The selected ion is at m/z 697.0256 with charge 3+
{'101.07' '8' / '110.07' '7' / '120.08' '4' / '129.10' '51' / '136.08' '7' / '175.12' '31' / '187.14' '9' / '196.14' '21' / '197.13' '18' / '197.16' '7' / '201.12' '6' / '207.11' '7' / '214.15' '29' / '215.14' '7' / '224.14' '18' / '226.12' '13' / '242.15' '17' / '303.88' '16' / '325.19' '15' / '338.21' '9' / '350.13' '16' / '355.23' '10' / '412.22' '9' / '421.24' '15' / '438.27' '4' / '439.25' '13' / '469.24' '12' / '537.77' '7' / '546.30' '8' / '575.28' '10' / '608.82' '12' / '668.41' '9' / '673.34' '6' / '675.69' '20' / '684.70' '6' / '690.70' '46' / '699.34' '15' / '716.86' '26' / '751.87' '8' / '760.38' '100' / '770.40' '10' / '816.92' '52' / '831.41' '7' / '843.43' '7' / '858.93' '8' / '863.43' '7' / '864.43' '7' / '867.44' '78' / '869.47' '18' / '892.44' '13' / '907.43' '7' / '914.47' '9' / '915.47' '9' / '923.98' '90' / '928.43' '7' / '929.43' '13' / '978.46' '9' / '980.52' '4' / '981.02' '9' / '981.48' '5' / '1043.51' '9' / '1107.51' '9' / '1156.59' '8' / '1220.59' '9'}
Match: KIGEAEAAVIEAM(+15.99)GKAEAER - 0.90
Modified residues: oxidation on M13
Calculated monoisotopic mass: 2088.0521 Da
Bonds covered: 8 of 19
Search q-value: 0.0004
Organism: Homo sapiens
Peak annotations: 175.12 y1+; 575.28 y5+; 675.69 p-CH4SO+++; 770.40 b8+; 831.41 y16++; 843.43 y8-CH4SO+; 869.47 b9+; 907.43 y8+; 914.47 y9-CH4SO+; 915.47 y9-CH4SO+ iso1; 978.46 y9+; 1043.51 y10-CH4SO+; 1107.51 y10+; 1156.59 y11-CH4SO+; 1220.59 y11+

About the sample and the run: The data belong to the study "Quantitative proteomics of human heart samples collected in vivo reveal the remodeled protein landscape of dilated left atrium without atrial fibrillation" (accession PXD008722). The sample under study is from Homo sapiens. Experimental condition: material: right atrium biopsy; clinical group: mitral valve regurgitation; fraction: 8. Proteins were proteolysed with trypsin. For these measurements the instrument was Q Exactive and fragmentation was done by HCD.